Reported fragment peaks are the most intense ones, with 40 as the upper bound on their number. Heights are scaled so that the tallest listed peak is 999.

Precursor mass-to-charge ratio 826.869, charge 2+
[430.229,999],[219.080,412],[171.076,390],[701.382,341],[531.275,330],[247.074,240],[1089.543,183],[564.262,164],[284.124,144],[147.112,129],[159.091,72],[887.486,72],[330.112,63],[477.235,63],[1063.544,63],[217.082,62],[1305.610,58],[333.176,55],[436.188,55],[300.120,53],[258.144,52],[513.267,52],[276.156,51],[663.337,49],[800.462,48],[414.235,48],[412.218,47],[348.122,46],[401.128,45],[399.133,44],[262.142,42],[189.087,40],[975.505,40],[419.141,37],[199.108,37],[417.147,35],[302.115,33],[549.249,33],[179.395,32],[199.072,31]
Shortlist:
- DMTSESDSVGLTPGEK | 0.99
Mods: none
Formula: C66H109N17O30S
Calculated monoisotopic mass: 1651.7247 Da
Explained intensity: 82%
Backbone bonds with an ion: 10 of 15
Species: Equus caballus
Observed mass: 1651.723 Da
Ions assigned:
y1: 147.112
internal TS-H2O: 171.076
internal TS: 189.087
internal SE-H2O: 199.072
internal TP: 199.108
internal SE: 217.082
a2: 219.080
b2: 247.074
y2-H2O: 258.144
y2: 276.156
internal PGE: 284.124
b3-H2O: 330.112
y3: 333.176
b3: 348.122
y4-H2O: 412.218
b4-H2O: 417.147
internal SESD: 419.141
y4: 430.229
y5-H2O: 513.267
y5: 531.275
y7: 701.382
y9: 887.486
y11: 1089.543
y13: 1305.610

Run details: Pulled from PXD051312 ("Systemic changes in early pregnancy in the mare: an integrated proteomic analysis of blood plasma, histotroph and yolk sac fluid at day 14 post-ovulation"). The sample originates from Equus caballus. Enzyme used for proteolysis: trypsin. Ions fragmented via HCD.